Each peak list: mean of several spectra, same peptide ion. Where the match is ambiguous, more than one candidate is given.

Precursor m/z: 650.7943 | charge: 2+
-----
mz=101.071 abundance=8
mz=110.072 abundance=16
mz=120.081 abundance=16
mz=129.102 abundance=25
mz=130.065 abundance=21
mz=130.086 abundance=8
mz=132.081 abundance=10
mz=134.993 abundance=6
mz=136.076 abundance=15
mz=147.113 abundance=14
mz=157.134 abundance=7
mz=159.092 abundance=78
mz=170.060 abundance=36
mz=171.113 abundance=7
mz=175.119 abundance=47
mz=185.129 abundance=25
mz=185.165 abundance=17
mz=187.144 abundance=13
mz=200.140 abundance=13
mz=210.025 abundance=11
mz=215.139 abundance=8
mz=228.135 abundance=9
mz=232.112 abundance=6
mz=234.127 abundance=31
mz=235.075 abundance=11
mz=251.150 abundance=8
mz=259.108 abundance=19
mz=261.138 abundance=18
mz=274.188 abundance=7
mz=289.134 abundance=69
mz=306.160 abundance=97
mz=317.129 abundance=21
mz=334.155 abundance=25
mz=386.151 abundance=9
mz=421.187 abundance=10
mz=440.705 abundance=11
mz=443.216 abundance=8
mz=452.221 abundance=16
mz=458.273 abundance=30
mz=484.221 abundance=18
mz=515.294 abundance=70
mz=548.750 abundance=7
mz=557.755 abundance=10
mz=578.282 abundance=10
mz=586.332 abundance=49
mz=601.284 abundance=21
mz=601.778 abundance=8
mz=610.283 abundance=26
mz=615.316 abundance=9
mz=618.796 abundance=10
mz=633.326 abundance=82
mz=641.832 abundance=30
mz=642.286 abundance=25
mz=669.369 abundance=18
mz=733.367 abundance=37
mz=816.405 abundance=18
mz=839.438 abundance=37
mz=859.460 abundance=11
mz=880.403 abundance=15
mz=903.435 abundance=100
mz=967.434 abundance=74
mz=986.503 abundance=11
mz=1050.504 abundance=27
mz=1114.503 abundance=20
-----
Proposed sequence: WFSM[Oxidation]M[Oxidation]AGPSVR [very strong, 99%]
Bond coverage: 9 of 10
Residues whose order the peaks leave open: P8-S9
Fragment ions:
-----
mz=101.071 abundance=8 ion=?
mz=110.072 abundance=16 ion=?
mz=120.081 abundance=16 ion=imm. F
mz=129.102 abundance=25 ion=?
mz=130.065 abundance=21 ion=?
mz=130.086 abundance=8 ion=?
mz=132.081 abundance=10 ion=?
mz=134.993 abundance=6 ion=?
mz=136.076 abundance=15 ion=?
mz=147.113 abundance=14 ion=?
mz=157.134 abundance=7 ion=?
mz=159.092 abundance=78 ion=imm. W
mz=170.060 abundance=36 ion=?
mz=171.113 abundance=7 ion=?
mz=175.119 abundance=47 ion=y1
mz=185.129 abundance=25 ion=?
mz=185.165 abundance=17 ion=?
mz=187.144 abundance=13 ion=?
mz=200.140 abundance=13 ion=?
mz=210.025 abundance=11 ion=?
mz=215.139 abundance=8 ion=?
mz=228.135 abundance=9 ion=?
mz=232.112 abundance=6 ion=?
mz=234.127 abundance=31 ion=?
mz=235.075 abundance=11 ion=SM[Oxidation] internal
mz=251.150 abundance=8 ion=?
mz=259.108 abundance=19 ion=?
mz=261.138 abundance=18 ion=?
mz=274.188 abundance=7 ion=y2
mz=289.134 abundance=69 ion=?
mz=306.160 abundance=97 ion=a2
mz=317.129 abundance=21 ion=?
mz=334.155 abundance=25 ion=b2
mz=386.151 abundance=9 ion=?
mz=421.187 abundance=10 ion=b3
mz=440.705 abundance=11 ion=y8 2+
mz=443.216 abundance=8 ion=?
mz=452.221 abundance=16 ion=y9-CH4SO 2+
mz=458.273 abundance=30 ion=y4
mz=484.221 abundance=18 ion=y9 2+
mz=515.294 abundance=70 ion=y5
mz=548.750 abundance=7 ion=y10-H2O 2+
mz=557.755 abundance=10 ion=y10 2+
mz=578.282 abundance=10 ion=?
mz=586.332 abundance=49 ion=y6
mz=601.284 abundance=21 ion=?
mz=601.778 abundance=8 ion=?
mz=610.283 abundance=26 ion=?
mz=615.316 abundance=9 ion=?
mz=618.796 abundance=10 ion=p-CH4SO 2+
mz=633.326 abundance=82 ion=?
mz=641.832 abundance=30 ion=?
mz=642.286 abundance=25 ion=p-NH3 2+
mz=669.369 abundance=18 ion=y7-CH4SO
mz=733.367 abundance=37 ion=y7
mz=816.405 abundance=18 ion=y8-CH4SO
mz=839.438 abundance=37 ion=?
mz=859.460 abundance=11 ion=?
mz=880.403 abundance=15 ion=y8
mz=903.435 abundance=100 ion=y9-CH4SO
mz=967.434 abundance=74 ion=y9
mz=986.503 abundance=11 ion=?
mz=1050.504 abundance=27 ion=y10-CH4SO
mz=1114.503 abundance=20 ion=y10
-----

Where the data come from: Taxon: Escherichia coli. Fragmented using HCD.